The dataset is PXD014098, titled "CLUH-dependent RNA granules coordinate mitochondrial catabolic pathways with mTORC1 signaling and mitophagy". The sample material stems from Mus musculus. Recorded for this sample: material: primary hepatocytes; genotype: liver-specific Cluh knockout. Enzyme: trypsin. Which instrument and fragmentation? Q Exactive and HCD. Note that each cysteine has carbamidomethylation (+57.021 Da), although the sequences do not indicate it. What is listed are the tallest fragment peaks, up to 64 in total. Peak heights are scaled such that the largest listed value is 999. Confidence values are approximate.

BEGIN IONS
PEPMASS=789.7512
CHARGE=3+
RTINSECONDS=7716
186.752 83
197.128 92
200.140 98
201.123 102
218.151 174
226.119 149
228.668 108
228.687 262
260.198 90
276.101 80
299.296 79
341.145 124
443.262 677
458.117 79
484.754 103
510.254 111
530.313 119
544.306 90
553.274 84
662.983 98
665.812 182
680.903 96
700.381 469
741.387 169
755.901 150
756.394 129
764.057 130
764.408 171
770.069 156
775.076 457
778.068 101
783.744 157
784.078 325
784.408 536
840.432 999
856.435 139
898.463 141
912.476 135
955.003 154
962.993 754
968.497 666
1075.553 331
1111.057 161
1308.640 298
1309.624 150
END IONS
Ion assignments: 218.151: y2 +AK, 443.262: y4 +PQ, 544.306: y5 +T, 700.381: y14 2+, 764.408: y15 2+ +Q, 840.432: b8, 968.497: b9 +Q, 484.754: b9 2+, 665.812: b13 2+, 912.476: b18 2+, 962.993: b19 2+ +T, 1075.553: b21 2+ +PQ, 1111.057: b22 2+ +A, 201.123: y2-NH3, 755.901: y15-NH3 2+, 553.274: b11-NH3 2+, 200.140: a2, 783.744: parent-H2O 3+, 784.078: parent-NH3 3+, 226.119: internal-QP, 341.145: internal-DQP, 784.408: parent-NH3 3+ 13C
Sequence: NLRVNAGDQPGADLGPLITPQAK and a sodium ion in place of a proton (+21.982 Da), position not fixed by the fragments
Match confidence: low, 40%
Neutral mass: 2366.232 Da